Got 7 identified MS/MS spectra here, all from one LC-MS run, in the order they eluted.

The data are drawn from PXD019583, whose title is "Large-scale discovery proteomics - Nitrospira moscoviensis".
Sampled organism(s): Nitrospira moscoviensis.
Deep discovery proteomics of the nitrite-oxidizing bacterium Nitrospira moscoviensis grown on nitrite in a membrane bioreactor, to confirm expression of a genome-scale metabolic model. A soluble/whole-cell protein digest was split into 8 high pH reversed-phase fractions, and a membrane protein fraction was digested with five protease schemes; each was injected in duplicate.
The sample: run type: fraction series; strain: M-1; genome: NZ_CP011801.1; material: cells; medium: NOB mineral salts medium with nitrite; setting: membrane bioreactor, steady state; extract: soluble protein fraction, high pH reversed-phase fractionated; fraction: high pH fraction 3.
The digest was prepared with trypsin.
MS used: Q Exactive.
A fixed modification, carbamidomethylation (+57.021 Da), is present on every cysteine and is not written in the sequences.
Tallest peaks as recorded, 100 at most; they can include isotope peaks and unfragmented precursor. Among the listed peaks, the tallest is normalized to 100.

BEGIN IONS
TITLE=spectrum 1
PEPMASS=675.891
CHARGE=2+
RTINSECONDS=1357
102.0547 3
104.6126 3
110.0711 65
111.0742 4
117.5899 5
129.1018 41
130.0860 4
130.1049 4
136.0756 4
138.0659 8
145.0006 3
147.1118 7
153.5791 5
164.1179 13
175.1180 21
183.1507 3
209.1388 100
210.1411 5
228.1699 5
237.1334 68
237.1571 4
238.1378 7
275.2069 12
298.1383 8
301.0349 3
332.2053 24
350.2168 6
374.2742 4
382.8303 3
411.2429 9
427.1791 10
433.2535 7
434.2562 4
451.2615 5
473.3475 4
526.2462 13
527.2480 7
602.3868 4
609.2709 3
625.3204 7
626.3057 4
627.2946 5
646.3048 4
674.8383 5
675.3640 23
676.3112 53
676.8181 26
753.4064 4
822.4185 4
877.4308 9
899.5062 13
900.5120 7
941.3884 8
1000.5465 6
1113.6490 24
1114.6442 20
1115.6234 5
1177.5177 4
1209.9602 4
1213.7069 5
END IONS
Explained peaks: 147.11 = y1 +K; 275.21 = y2 +K; 374.27 = y3 +V; 473.35 = y4 +V; 602.39 = y5 +E; 899.51 = y8 +PAE; 1000.55 = y9 +T; 1113.65 = y10 +L; 237.13 = b2 +HV; 350.22 = b3 +L; 451.26 = b4 +T; 877.43 = b8; 129.10 = y1-H2O; 130.09 = y1-NH3; 332.21 = b3-H2O; 433.25 = b4-H2O; 209.14 = a2; 228.17 = internal VK; 298.14 = internal PAE; 427.18 = internal PAEE; 526.25 = internal PAEEV; 625.32 = internal PAEEVV; 102.05 = immonium E; 110.07 = immonium H; 111.07 = immonium H isotope; 130.10 = y1-H2O isotope; 210.14 = a2 isotope; 238.14 = b2 isotope; 434.26 = b4-H2O isotope; 527.25 = internal PAEEV isotope; 900.51 = y8 isotope; 1114.64 = y10 isotope
Rank 1: HVLTPAEEVVKK as its M+1 isotope
Conf.: confident
Also possible: nothing close

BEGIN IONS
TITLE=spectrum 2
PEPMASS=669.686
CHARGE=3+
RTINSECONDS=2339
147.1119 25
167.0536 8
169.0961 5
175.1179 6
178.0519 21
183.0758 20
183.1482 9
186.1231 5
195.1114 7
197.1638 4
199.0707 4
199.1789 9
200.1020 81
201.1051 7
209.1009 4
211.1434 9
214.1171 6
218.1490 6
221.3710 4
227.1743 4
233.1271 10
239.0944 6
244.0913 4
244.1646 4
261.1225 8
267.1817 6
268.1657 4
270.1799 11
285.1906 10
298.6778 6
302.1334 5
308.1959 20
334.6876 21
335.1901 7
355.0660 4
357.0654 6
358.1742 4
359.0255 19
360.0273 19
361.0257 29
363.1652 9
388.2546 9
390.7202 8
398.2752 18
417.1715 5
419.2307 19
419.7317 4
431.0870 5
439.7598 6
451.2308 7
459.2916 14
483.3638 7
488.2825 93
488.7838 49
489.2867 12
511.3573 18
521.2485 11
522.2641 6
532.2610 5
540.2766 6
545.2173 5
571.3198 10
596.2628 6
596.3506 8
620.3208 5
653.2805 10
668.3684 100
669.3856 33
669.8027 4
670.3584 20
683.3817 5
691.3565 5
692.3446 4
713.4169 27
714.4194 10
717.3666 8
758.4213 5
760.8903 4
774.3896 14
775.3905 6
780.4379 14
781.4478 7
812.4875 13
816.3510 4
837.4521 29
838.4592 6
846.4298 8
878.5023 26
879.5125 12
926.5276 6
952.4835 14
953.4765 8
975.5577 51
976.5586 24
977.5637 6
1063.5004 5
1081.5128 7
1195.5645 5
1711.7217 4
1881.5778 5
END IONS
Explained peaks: 147.11 = y1 +K; 388.25 = y4 +AGI; 459.29 = y5 +A; 596.35 = y6 +H; 298.68 = y6^2+; 683.38 = y7 +S; 780.44 = y8 +P; 390.72 = y8^2+; 837.45 = y9 +G; 419.23 = y9^2+; 952.48 = y10 +N(deam); 1081.51 = y11 +E; 1195.56 = y12 +N; 186.12 = b2 +KG; 285.19 = b3 +V; 398.28 = b4 +L; 511.36 = b5 +I; 713.42 = b7 +SD; 812.49 = b8 +V; 926.53 = b9 +N; 1063.50 = y11-H2O; 532.26 = y11-H2O^2+; 169.10 = b2-NH3; 267.18 = b3-H2O; 268.17 = b3-NH3; 483.36 = a5; 200.10 = internal AAG; 270.18 = internal GVL; 302.13 = internal SDV; 521.25 = internal PSHAAG; 201.11 = internal AAG isotope; 419.73 = y9^2+ isotope; 714.42 = b7 isotope; 781.45 = y8 isotope; 838.46 = y9 isotope
Rank 1: KGVLISDVNEN(deam)GPSHAAGIK
Conf.: confident
Also possible: nothing close

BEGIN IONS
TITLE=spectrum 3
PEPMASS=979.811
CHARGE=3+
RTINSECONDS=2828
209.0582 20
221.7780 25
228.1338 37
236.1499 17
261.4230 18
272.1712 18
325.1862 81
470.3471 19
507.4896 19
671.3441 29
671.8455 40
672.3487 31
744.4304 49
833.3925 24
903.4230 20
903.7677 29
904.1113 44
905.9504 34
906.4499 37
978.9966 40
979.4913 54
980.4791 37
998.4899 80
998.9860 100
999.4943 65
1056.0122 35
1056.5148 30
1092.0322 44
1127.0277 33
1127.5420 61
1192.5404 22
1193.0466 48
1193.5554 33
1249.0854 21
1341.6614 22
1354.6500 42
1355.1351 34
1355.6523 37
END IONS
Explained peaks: 744.43 = y7; 1341.66 = y12; 671.34 = y12^2+; 905.95 = y16^2+; 998.49 = y19^2+ +GGA; 1056.01 = y20^2+ +D; 1127.03 = y22^2+ +AA; 1192.54 = y23^2+ +M; 1354.65 = y26^2+ +PVQ; 228.13 = b2 +VQ; 325.19 = b3 +P; 671.85 = y12^2+ isotope; 672.35 = y12^2+ 2nd isotope; 906.45 = y16^2+ isotope; 998.99 = y19^2+ isotope; 999.49 = y19^2+ 2nd isotope; 1056.51 = y20^2+ isotope; 1193.05 = y23^2+ isotope; 1193.56 = y23^2+ 2nd isotope
Rank 1: VQPVQMAADGGAPEKDNRPDDIVAGQTR as its M+2 isotope
Conf.: probable
Also possible: nothing close

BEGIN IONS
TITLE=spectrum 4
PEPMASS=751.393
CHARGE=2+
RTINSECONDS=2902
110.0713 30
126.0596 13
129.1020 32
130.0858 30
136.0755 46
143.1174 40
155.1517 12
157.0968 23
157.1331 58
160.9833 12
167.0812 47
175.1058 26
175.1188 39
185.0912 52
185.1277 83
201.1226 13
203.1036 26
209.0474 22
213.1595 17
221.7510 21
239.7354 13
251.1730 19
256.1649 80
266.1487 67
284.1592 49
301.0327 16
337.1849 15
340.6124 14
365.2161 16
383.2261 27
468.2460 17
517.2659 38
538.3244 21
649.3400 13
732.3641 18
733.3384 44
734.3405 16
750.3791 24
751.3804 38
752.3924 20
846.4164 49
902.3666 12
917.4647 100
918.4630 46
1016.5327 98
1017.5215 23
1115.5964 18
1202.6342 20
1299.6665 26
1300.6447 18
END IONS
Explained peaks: 175.12 = y1 +R; 517.27 = y4 +K(fo)GE; 733.34 = y6 +TD; 846.42 = y7 +I; 917.46 = y8 +A; 1016.53 = y9 +V; 1115.60 = y10 +V; 1202.63 = y11 +S; 1299.67 = y12 +P; 203.10 = b2 +TT; 185.09 = b2-H2O; 468.25 = b5-H2O; 175.11 = a2; 266.15 = internal PSV-H2O; 284.16 = internal PSV; 383.23 = internal PSVV; 734.34 = y6 isotope; 918.46 = y8 isotope
Rank 1: TTPSVVAITDK(fo)GER
Conf.: probable
Also possible: nothing close

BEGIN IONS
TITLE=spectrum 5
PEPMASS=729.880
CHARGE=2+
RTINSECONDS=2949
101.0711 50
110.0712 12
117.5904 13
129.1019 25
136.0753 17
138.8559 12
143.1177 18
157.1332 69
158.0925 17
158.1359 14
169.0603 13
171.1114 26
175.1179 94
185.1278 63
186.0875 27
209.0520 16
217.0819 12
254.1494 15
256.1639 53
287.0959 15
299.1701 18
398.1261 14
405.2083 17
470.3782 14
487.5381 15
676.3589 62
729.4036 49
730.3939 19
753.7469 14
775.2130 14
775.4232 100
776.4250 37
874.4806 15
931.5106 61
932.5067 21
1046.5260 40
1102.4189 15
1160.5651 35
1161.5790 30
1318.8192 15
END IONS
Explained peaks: 175.12 = y1 +R; 405.21 = y3 +TE; 676.36 = y6 +SAI; 775.42 = y7 +V; 931.51 = y9 +GV; 171.11 = b2 +IG; 299.17 = b3 +Q; 158.09 = y1-NH3; 143.12 = a2; 157.13 = internal AI-CO; 185.13 = internal AI; 186.09 = internal GQ; 256.16 = internal GVV; 287.10 = internal NN(deam)G; 101.07 = immonium Q; 158.14 = internal AI-CO isotope; 776.43 = y7 isotope; 932.51 = y9 isotope
Rank 1: IGQNN(deam)GVVSAITER
Conf.: probable
Also possible: nothing close

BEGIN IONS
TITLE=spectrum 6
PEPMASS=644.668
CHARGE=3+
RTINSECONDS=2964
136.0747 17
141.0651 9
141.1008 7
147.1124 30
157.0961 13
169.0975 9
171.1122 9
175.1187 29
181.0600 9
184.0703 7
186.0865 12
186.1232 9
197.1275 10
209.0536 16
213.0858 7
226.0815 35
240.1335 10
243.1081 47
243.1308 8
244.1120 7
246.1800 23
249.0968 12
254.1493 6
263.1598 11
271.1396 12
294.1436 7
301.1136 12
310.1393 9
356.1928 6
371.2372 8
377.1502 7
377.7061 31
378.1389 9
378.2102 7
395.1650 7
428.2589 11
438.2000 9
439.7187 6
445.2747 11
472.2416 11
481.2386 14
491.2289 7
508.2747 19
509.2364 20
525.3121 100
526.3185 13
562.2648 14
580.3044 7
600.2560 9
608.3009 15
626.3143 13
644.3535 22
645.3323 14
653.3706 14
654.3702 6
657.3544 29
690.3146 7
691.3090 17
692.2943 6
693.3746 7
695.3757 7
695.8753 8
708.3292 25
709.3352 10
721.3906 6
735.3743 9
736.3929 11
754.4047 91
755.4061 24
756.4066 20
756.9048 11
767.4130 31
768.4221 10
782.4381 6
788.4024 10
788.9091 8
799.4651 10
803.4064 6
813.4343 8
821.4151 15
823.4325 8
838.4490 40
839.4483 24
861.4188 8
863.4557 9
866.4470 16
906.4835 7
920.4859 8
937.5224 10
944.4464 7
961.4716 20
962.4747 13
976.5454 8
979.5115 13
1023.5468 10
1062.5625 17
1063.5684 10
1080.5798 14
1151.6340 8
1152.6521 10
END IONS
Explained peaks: 147.11 = y1 +K; 246.18 = y2 +V; 735.37 = y6; 863.46 = y7 +K; 976.55 = y8 +L; 695.38 = y12^2+; 788.40 = y14^2+ +GE; 243.11 = b2 +NQ; 356.19 = b3 +L; 799.47 = y7-CH4SO; 756.41 = y14-CH4SO^2+; 226.08 = b2-NH3; 244.11 = b2 isotope; 695.88 = y12^2+ isotope; 756.90 = y14-CH4SO^2+ isotope; 788.91 = y14^2+ isotope
Rank 1: NQLGENADLLKENM(ox)VVK as its M+1 isotope
Conf.: probable
Also possible: nothing close

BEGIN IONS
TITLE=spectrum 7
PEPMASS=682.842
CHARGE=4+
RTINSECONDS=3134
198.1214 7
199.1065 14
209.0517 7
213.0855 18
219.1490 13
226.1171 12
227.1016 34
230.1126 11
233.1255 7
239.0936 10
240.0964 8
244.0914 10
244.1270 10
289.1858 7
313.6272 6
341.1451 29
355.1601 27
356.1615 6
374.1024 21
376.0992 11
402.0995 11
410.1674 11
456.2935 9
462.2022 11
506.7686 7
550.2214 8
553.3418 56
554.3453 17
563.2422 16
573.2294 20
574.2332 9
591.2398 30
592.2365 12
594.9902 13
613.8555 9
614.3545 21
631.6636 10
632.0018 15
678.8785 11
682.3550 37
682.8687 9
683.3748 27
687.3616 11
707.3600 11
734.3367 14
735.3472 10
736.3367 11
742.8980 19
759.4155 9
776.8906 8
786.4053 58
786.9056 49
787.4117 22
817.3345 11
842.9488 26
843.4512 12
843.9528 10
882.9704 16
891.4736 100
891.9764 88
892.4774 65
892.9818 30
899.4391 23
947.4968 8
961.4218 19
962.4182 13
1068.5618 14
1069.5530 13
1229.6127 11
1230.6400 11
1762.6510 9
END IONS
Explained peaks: 456.29 = y4; 553.34 = y5 +P; 613.86 = y10^2+; 742.90 = y12^2+ +EE; 786.41 = y13^2+ +S; 842.95 = y14^2+ +L; 891.47 = y15^2+ +P; 1068.56 = y18^2+ +PEQ; 213.09 = b2 +PD; 341.15 = b3 +Q; 591.24 = b5 +SY; 817.33 = b7 +PE; 882.97 = y15-NH3^2+; 410.17 = b4-H2O; 573.23 = b5-H2O; 563.24 = a5; 198.12 = internal QP-CO; 199.11 = internal PE-CO; 226.12 = internal QP; 227.10 = internal PE; 244.09 = internal DQ; 355.16 = internal PEQ; 356.16 = internal PEQ isotope; 554.35 = y5 isotope; 574.23 = b5-H2O isotope; 614.35 = y10^2+ isotope; 786.91 = y13^2+ isotope; 787.41 = y13^2+ 2nd isotope; 843.45 = y14^2+ isotope; 843.95 = y14^2+ 2nd isotope; 891.98 = y15^2+ isotope; 892.48 = y15^2+ 2nd isotope; 892.98 = y15^2+ 3rd isotope
Rank 1: PDQSYPEQPLSEEKRPYEPPALR as its M+2 isotope
Conf.: confident
Also possible: nothing close